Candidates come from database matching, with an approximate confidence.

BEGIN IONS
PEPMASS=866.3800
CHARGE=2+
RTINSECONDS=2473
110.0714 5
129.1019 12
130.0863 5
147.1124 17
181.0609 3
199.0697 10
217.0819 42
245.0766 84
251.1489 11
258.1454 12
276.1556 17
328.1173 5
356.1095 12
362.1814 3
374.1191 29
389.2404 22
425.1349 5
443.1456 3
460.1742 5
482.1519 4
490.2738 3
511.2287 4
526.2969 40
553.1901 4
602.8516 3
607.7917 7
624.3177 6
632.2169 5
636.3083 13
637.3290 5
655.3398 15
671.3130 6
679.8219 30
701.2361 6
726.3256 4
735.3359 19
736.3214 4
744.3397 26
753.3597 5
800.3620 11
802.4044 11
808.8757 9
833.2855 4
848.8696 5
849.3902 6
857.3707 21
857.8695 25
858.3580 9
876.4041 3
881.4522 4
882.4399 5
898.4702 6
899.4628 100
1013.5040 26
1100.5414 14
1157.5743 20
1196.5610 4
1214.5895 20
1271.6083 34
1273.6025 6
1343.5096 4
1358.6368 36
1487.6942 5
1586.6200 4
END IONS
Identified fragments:
y1 +K	147.11
y2 +E	276.16
y3 +L	389.24
y4 +H	526.30
y5 +Q[Deamidated]	655.34
y6 +F	802.40
y7 +P	899.46
y8 +N	1013.50
y9 +S	1100.54
y10 +G	1157.57
y11 +G	1214.59
y11++	607.79
y12 +G	1271.61
y12++	636.31
y13 +S	1358.64
y13++	679.82
y14 +E	1487.69
y14++	744.34
y15++ +E	808.88
b2 +DE	245.08
b3 +E	374.12
b7	632.22
b9 +SN	833.29
b13	1343.51
y1-H2O	129.10
y1-NH3	130.09
y2-H2O	258.15
y5-H2O	637.33
y7-H2O	881.45
y7-NH3	882.44
y11-H2O	1196.56
y13-NH3++	671.31
y14-H2O++	735.34
y15-NH3++	800.36
b3-H2O	356.11
b4-H2O	443.15
b8-H2O	701.24
a2	217.08
precursor-H2O++	857.37
precursor-NH3++	857.87
int. HL	251.15
int. PFQ[Deamidated]H	511.23
int. PFQ[Deamidated]HL	624.32
int. PFQ[Deamidated]HLE	753.36
imm H	110.07
Matches:
1) DEESGGGSNPFQ[Deamidated]HLEK: 90%
PTMs: deamidation on Q12
Calculated monoisotopic mass: 1730.7384 Da
Mass error: +4.1 ppm
Bonds covered: 15 of 15
Protein match: Coatomer subunit gamma-1 (COPG1, Q9Y678)
Residues: 9-24
Protein's organism: Homo sapiens
Precursor neutral mass: 1730.745 Da

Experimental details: This sample is of Homo sapiens origin. Enzyme used for proteolysis: trypsin. Note that fragmentation was by HCD.